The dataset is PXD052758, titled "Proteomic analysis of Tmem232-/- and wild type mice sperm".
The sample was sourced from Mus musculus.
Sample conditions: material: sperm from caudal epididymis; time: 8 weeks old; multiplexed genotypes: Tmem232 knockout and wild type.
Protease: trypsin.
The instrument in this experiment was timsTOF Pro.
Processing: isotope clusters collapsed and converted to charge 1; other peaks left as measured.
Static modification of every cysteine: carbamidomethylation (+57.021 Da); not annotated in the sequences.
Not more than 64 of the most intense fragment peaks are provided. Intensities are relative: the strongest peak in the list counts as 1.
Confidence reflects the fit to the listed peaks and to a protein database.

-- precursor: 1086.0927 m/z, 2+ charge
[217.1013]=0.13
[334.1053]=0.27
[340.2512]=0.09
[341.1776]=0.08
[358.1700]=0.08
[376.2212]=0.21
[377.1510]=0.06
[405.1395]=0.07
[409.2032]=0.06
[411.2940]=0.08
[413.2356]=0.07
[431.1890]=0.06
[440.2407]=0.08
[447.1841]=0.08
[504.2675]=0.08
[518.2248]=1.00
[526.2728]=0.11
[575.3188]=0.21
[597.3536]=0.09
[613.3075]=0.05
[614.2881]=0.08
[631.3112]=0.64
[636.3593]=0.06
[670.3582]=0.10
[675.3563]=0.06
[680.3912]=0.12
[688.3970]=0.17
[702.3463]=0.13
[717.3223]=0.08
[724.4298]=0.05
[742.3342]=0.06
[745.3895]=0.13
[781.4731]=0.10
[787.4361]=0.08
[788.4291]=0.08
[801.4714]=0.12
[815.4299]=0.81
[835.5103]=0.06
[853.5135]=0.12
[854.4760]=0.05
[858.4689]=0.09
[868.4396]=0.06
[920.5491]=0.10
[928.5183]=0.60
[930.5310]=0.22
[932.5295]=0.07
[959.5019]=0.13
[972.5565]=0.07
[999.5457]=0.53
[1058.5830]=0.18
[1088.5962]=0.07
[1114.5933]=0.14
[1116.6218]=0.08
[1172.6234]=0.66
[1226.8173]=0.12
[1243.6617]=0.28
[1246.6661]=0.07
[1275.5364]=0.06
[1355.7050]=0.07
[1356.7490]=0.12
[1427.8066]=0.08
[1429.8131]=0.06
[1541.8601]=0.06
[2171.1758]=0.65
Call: M(ox)ADAIILAIAGGQELLAQTQK (almost certain, 99%)
Modifications: oxidation on M1
Molecular formula: C94H163N25O31S
Calculated mass: 2170.1668 Da
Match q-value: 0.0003
Source protein: Protein transport protein Sec31A (Sec31a, Q3UPL0)
Protein positions: 594-614
Species: Mus musculus
Observed mass: 2170.171 Da
Matched peaks: b3 = 334.11 | QTQ internal = 358.17 | y3 = 376.22 | a4 = 377.15 | b4 = 405.14 | AIIL internal = 411.29 | DAII internal = 413.24 | b5 = 518.22 | y5 = 575.32 | b6-H2O = 613.31 | b6 = 631.31 | y13-NH3++ = 670.36 | y6 = 688.40 | a8 = 787.44 | y7 = 801.47 | b8 = 815.43 | b9 = 928.52 | y8 = 930.53 | b10 = 999.55 | y9 = 1058.58 | y11 = 1172.62 | y12 = 1243.66 | y13 = 1356.75 | y14 = 1427.81 | precursor = 2171.18